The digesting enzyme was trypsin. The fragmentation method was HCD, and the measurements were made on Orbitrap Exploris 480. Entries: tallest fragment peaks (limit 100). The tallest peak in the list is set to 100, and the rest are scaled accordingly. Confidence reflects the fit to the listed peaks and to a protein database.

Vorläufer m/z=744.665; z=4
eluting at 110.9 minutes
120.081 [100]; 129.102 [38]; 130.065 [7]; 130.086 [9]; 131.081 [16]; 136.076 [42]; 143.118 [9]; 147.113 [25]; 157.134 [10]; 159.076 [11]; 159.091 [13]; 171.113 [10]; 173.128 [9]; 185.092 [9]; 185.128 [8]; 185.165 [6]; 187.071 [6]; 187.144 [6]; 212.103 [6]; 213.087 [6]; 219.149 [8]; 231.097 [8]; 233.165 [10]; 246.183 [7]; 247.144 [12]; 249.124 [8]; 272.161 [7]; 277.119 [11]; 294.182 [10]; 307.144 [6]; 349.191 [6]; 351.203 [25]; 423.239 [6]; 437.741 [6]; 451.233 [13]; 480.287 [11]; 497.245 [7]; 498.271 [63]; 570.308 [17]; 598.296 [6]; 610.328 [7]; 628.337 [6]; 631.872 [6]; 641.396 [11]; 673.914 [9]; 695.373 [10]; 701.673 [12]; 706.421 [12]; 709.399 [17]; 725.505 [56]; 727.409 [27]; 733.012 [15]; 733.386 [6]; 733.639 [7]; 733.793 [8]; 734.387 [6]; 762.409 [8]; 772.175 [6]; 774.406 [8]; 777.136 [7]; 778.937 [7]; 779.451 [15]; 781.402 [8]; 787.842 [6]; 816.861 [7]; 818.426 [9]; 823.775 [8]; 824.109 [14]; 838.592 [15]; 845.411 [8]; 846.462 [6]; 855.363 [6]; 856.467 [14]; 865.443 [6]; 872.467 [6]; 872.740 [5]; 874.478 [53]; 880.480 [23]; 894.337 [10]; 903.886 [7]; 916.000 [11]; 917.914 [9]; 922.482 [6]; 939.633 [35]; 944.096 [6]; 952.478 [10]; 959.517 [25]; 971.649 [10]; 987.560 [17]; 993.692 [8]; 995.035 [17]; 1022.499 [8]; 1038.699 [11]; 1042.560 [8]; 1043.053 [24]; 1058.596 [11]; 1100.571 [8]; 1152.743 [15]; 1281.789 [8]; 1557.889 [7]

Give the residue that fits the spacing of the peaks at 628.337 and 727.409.
Taking the difference yields 99.072, in agreement with valine (V), residue mass 99.068.

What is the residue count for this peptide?
A total of 26 residues.

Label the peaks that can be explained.
147.113 [y1] | 246.183 [y2] | 725.505 [y6] | 838.592 [y7] | 939.633 [y8] | 1038.699 [y9] | 1152.743 [y10] | 1281.789 [y11] | 641.396 [y11²⁺] | 1557.889 [y13] | 779.451 [y13²⁺] | 880.480 [y15²⁺] | 916.000 [y16²⁺] | 959.517 [y17²⁺] | 995.035 [y18²⁺] | 231.097 [b2] | 628.337 [b5] | 727.409 [b6] | 874.478 [b7] | 437.741 [b7²⁺] | 987.560 [b8] | 1058.596 [b9] | 129.102 [y1-H2O] | 130.086 [y1-NH3] | 1042.560 [y19-H2O²⁺] | 1043.053 [y19-NH3²⁺] | 213.087 [b2-H2O] | 497.245 [b4-H2O] | 249.124 [b4-H2O²⁺] | 610.328 [b5-H2O] | 709.399 [b6-H2O] | 856.467 [b7-H2O] | 131.081 [AS-CO internal] | 157.134 [LA-CO internal] | 159.076 [AS internal] | 185.128 [LA internal] | 219.149 [VF-CO internal] | 247.144 [VF internal] | 272.161 [LAS internal] | 277.119 [FE internal] | 120.081 [F immonium]

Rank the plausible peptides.
ETQRLVFLASASDFEENVTIPRILVK, fairly high

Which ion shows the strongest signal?
Identity of m/z 120.081: F immonium - the immonium ion of phenylalanine.

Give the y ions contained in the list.
y1, y2, y6, y7, y8, y9, y10, y11, y13, y15, y16, y17 and y18.